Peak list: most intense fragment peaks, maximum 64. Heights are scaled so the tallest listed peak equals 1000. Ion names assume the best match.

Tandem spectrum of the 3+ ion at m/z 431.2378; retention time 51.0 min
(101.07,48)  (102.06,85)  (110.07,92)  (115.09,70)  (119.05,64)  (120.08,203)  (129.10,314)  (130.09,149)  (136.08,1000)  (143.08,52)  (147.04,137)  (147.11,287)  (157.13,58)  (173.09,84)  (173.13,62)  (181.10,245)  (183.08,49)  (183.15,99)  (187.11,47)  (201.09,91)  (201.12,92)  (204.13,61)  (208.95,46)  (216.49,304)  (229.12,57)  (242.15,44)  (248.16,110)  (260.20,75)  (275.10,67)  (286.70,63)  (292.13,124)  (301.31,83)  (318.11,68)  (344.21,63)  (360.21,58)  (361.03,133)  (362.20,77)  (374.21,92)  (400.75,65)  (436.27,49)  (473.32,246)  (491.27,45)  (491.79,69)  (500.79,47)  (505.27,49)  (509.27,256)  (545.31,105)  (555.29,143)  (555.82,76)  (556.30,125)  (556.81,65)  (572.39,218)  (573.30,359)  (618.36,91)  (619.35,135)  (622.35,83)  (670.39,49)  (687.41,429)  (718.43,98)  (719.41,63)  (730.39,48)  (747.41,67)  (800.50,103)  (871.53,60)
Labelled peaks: y1 +K 147.11, y2 +G 204.13, y4 +IR 473.32, y5 +V 572.39, y5^2+ 286.70, y6 +D 687.41, y6^2+ 344.21, y7 +L 800.50, y7^2+ 400.75, y8 +A 871.53, y8^2+ 436.27, y9^2+ +E 500.79, b2 +YQ 292.13, b10^2+ 573.30, y1-H2O 129.10, y1-NH3 130.09, y2-NH3 187.11, y6-NH3 670.39, y9-H2O^2+ 491.79, y10-H2O^2+ 555.82, y10-NH3^2+ 556.30, b2-NH3 275.10, int EA-CO 173.09, int EA-H2O 183.08, int EA 201.09, int LD-CO 201.12, int LD 229.12, imm Q 101.07, imm E 102.06, imm Y 136.08
Proposed sequence: YQEALDVIRGK
Reliability: 99%
Runners-up: none found
PTMs: none
Elemental formula: C57H94N16O18
Calculated mass: 1290.6932 Da
Precursor error: -1.3 ppm
Backbone bonds with an ion: 8 of 10
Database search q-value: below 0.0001
Protein match: N-alpha-acetyltransferase 25, NatB auxiliary subunit (Naa25, Q8BWZ3)
Location: 209-219
Protein's organism: Mus musculus
Measured neutral mass: 1290.692 Da
Residues the ladder does not order: Y1-Q2, I8-R9

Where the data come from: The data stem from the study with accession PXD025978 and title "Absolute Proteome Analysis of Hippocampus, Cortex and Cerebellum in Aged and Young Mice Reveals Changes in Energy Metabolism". The sample material stems from Mus musculus. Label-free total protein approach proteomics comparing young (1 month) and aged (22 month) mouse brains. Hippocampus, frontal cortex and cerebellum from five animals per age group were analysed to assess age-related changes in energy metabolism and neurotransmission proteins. Sample details: strain: C57BL/10J; extract: SDS lysate, MED FASP LysC and trypsin digest. Digest: trypsin. The peptide ions were fragmented by HCD; the mass spectrometer was Q Exactive HF.